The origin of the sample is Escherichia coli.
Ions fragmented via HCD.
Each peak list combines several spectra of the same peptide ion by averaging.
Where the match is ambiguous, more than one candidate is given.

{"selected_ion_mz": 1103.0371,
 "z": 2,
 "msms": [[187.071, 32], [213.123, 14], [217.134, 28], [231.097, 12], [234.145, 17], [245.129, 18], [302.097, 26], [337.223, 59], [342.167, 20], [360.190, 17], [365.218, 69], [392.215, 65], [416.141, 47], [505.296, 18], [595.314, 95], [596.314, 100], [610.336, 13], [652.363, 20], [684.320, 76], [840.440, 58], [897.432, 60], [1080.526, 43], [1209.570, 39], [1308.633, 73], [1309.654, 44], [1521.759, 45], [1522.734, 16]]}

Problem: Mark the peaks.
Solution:
187.071: internal GE
213.123: b2
234.145: y2
302.097: internal GED
342.167: b3
392.215: y4
416.141: internal GEDN
505.296: y5
652.363: y6
684.320: b6
897.432: b8
1080.526: y10
1209.570: y11
1308.633: y12
1309.654: y12 M+1
1521.759: y14

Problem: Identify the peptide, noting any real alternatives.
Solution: [+42.0106]-LGEDNINVVEGNEQFISASK
Confidence: 0.99

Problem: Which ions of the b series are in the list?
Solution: b2, b3, b6 and b8.

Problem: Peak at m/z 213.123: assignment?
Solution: Ion: b2. m/z: 213.123. Corresponds to the first 2 residues (LG), charge 1+.

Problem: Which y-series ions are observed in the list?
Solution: y2, y4, y5, y6, y10, y11, y12 and y14.